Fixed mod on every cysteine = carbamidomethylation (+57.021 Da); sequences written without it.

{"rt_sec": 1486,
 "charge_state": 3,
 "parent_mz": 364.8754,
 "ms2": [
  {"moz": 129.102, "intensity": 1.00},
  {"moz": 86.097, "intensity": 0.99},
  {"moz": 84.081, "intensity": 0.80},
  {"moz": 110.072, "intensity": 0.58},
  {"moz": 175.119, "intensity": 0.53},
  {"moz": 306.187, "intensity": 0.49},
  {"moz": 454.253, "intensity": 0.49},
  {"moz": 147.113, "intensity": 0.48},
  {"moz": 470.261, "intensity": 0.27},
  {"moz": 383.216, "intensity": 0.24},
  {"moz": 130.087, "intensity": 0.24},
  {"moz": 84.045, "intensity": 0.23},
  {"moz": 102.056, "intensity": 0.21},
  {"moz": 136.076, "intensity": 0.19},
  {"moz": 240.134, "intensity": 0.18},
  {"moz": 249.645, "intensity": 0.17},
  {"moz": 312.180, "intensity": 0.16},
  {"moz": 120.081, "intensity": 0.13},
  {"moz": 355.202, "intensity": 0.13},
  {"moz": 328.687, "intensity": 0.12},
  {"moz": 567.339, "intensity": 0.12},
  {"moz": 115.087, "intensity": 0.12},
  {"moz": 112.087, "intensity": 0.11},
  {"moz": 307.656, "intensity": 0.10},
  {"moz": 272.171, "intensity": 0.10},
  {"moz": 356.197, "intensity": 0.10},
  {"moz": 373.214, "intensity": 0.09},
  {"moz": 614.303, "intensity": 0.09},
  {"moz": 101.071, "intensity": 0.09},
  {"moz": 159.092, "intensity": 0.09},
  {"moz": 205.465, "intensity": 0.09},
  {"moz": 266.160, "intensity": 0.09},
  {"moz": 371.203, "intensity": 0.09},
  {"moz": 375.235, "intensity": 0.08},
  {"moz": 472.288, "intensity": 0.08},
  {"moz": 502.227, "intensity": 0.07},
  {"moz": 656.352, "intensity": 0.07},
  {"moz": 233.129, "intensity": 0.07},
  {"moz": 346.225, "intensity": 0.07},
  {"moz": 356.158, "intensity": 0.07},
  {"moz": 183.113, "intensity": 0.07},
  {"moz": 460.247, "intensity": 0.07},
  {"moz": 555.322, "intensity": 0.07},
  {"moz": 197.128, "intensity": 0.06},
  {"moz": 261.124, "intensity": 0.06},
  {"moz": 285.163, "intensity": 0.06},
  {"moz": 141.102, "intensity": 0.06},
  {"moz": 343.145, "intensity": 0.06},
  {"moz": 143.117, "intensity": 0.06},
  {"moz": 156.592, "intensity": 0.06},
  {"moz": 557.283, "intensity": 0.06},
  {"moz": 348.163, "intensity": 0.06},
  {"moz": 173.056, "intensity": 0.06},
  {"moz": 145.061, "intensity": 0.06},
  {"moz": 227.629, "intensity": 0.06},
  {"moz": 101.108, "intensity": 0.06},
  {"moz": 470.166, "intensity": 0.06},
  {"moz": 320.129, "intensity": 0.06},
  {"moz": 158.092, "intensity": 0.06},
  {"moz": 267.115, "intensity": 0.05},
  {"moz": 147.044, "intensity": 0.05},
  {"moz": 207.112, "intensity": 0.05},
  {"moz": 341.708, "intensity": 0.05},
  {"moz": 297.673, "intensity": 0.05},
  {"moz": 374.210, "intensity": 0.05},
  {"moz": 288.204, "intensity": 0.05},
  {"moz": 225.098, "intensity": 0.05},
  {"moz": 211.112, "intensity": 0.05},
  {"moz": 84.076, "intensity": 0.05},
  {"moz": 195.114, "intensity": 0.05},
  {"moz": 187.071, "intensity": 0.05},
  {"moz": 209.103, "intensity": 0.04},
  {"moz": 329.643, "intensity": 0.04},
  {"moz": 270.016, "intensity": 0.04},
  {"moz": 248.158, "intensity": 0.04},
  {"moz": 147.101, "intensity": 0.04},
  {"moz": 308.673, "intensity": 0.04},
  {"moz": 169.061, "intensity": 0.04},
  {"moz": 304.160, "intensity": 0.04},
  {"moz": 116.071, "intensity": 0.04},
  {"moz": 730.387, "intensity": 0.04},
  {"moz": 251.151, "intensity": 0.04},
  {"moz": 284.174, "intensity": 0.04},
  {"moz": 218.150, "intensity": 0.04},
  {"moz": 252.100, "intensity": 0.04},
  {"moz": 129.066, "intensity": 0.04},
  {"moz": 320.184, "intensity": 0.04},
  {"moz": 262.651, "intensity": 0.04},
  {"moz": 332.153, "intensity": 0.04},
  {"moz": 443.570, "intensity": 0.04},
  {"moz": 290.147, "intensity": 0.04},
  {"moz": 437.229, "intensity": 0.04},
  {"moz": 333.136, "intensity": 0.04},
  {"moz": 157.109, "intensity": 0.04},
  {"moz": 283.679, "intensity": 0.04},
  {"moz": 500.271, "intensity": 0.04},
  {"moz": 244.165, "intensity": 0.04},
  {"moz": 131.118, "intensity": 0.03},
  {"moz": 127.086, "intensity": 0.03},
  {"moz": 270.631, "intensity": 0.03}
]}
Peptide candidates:
* HKPYLAAHR | 98%
Mods: none | Theoretical neutral mass: 1091.5988 Da | Precursor error: +5.0 ppm | Backbone bonds with an ion: 7 of 8 | Protein: DNA-binding protein REPIN1 (REPIN1, Q9BWE0) | Protein positions: 470-478 | Neutral mass: 1091.604 Da | Residues whose order the peaks leave open: H1-K2
Fragment matches: 175.119 (y1), 312.180 (y2), 156.592 (y2++), 383.216 (y3), 454.253 (y4), 227.629 (y4++), 567.339 (y5), 284.174 (y5++), 730.387 (y6), 266.160 (b2), 320.184 (b5++), 157.109 (y1-H2O), 158.092 (y1-NH3), 437.229 (y4-NH3), 374.210 (int. PYL), 84.081 (imm K-NH3), 86.097 (imm L/I), 101.108 (imm K), 110.072 (imm H), 112.087 (imm R-NH3), 136.076 (imm Y)

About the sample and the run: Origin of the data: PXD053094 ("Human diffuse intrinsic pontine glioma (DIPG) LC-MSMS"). The analysed material came from Homo sapiens. Proteins were cut into peptides with trypsin. Mass spectrometer Q Exactive HF, fragmentation HCD.